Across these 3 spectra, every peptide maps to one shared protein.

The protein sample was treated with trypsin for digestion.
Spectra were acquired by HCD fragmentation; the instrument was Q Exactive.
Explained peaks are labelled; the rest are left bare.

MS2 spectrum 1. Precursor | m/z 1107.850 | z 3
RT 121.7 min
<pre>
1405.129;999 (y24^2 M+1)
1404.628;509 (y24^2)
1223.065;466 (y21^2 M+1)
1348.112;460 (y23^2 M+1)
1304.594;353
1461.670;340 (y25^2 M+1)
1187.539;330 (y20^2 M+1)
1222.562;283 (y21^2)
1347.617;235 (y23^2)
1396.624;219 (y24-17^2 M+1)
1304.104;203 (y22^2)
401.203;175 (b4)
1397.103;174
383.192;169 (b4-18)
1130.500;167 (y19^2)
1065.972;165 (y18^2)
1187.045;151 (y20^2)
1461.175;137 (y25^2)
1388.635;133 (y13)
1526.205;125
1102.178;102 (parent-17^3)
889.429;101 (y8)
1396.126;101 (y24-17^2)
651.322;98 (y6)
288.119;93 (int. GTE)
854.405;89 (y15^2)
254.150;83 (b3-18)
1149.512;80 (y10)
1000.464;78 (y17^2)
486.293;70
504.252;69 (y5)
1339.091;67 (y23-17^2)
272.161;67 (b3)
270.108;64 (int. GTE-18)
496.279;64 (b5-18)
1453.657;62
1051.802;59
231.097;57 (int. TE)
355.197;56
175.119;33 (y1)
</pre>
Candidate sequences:
  LGTEINSYALEMYERYPAAMETHFGGSQR 99%

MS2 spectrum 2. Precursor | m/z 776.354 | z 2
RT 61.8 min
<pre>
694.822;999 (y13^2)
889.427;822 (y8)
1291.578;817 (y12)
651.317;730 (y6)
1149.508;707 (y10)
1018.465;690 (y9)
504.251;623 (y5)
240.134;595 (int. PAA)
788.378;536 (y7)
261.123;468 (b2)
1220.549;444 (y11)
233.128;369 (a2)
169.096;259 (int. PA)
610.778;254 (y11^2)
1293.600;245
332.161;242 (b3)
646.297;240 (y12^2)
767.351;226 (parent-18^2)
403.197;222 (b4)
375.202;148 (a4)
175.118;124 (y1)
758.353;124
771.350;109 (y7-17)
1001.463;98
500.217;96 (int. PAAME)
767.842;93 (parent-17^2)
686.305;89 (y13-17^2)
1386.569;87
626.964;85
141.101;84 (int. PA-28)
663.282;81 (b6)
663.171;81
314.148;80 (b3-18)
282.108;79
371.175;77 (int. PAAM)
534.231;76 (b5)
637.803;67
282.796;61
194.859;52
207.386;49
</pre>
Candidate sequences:
  YPAAMETHFGGSQR 99%

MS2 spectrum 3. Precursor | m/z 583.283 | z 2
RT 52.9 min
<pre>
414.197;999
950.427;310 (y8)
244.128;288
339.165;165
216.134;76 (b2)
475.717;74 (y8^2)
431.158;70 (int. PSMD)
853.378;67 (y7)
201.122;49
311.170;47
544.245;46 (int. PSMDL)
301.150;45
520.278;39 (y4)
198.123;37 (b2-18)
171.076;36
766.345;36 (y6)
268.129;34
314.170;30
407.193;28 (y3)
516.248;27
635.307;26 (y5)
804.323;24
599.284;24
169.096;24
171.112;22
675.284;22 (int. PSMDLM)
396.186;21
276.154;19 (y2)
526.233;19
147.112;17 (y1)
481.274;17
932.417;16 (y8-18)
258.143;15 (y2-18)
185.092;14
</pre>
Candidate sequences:
  SKPSMDLMEK 99%

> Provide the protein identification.
McrA (mcrA, G3EKH7, Methanomassiliicoccus luminyensis).

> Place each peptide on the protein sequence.
SKPSMDLMEK (39-48), LGTEINSYALEMYERYPAAMETHFGGSQR (49-77), YPAAMETHFGGSQR (64-77).

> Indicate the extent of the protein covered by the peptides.
Coverage = 39/152 residues = 26%.